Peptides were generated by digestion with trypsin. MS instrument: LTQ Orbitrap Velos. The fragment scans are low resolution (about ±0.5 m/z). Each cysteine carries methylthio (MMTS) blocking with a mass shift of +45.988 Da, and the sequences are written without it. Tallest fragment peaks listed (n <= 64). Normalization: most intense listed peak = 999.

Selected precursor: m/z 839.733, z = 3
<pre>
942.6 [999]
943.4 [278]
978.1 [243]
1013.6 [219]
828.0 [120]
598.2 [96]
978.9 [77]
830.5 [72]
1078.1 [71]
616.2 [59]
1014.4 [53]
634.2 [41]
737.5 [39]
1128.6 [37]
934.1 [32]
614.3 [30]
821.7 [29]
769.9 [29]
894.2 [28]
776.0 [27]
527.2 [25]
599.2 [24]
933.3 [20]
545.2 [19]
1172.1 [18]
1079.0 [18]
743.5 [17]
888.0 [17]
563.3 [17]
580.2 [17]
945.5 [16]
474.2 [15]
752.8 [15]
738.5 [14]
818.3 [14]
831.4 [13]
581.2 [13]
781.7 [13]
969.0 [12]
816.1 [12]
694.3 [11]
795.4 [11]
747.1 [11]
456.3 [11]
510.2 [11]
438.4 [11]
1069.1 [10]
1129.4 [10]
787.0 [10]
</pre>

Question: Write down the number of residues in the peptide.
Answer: Residue count: 25.

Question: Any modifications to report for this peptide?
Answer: No, none.

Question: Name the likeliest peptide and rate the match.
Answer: SSSTEAAPPSEPTKSDDSPVDAITK, high

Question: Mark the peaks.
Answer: b7-18 = 616.2, b7 = 634.2, y14^2 = 737.5, y8 = 830.5, y8 13C = 831.4, y17^2 = 894.2, y18^2 = 942.6, y19^2 = 978.1, y20^2 = 1013.6, y21^2 = 1078.1, y22^2 = 1128.6

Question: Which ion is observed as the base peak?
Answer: mz=942.6; ion=y18^2; description=the last 18 residues (PPSEPTKSDDSPVDAITK), charge 2+

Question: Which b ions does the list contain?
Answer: b7.

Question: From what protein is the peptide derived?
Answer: Uncharacterized protein (BEMITA_LOCUS12955, A0A9P0CAD7), residues 99 to 123.